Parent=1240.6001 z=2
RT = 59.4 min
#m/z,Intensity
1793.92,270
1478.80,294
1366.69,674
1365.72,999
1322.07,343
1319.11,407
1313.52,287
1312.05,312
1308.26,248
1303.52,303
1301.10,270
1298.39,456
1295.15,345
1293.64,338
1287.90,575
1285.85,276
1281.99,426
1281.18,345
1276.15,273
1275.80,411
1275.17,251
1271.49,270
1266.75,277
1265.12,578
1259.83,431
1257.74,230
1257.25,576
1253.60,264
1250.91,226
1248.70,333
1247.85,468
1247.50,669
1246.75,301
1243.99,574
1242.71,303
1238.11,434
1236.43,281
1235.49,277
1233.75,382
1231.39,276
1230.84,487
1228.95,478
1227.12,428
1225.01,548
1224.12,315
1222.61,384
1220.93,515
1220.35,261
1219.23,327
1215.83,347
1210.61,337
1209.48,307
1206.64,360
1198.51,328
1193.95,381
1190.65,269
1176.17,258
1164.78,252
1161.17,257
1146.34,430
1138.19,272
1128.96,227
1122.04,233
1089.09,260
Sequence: NTTEQIWELPLNQEFMDMIK (tentative, 60%)
Observed mass: 2479.186 Da
Assigned peaks: 1231.39 parent-H2O^2+; 1365.72 y11; 1366.69 y11 M+1; 1478.80 y12; 1793.92 y14

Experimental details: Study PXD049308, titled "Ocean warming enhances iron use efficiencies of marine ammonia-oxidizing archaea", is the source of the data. The sample was sourced from Nitrosopumilus maritimus SCM1. The sample: strain: SCM1; material: whole cells; medium: trace metal clean medium with 1 mM ammonia. Peptides were produced with trypsin as the protease. Mass spectrometer: Orbitrap Fusion. Fragments were measured at unit resolution, so match them within 0.5 m/z.